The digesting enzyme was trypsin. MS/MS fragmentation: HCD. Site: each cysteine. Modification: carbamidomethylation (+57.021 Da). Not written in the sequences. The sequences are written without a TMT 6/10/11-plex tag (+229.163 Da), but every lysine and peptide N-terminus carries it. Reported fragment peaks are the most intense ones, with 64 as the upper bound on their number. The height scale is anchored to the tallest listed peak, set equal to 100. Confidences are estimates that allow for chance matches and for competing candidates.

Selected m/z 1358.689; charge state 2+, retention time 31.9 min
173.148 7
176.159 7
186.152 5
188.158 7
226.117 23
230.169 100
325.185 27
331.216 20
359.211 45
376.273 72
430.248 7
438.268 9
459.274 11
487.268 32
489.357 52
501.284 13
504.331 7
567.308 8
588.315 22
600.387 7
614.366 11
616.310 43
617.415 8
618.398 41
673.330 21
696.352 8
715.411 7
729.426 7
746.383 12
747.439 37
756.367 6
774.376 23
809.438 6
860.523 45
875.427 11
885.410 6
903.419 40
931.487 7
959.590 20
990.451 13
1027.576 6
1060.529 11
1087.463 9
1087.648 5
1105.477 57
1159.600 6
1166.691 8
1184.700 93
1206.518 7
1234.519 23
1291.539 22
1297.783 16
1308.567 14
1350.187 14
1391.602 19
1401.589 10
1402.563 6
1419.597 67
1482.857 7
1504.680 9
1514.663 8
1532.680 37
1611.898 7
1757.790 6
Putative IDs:
- EQEGTESDEGQLPQVLEELK: 99%
PTMs: only the fixed ones
Formula: C110[13C]8H192N26[15N]2O44
Explained intensity: 90%
Cleavages seen: 19 of 19
Neutral mass: 2715.363 Da
Order not shown by the fragments: none
Matched peaks:
internal PQ 226.117
tag ion 230.169
internal PQV 325.185
a1 331.216
b1 359.211
y1 376.273
internal LPQV 438.268
a2 459.274
b2 487.268
y2 489.357
internal PQVLE 567.308
a3 588.315
y3-H2O 600.387
b3 616.310
y3 618.398
b4 673.330
internal PQVLEE 696.352
y4-H2O 729.426
a5 746.383
y4 747.439
b5-H2O 756.367
b5 774.376
y5 860.523
a6 875.427
b6-H2O 885.410
b6 903.419
y6 959.590
b7 990.451
b8-H2O 1087.463
y7 1087.648
b8 1105.477
y8-H2O 1166.691
y8 1184.700
a9 1206.518
b9 1234.519
b10 1291.539
y9 1297.783
parent-NH3^2+ 1350.187
a11 1391.602
b11-H2O 1401.589
b11-NH3 1402.563
b11 1419.597
y11 1482.857
a12 1504.680
b12-H2O 1514.663
b12 1532.680
y12 1611.898
b14 1757.790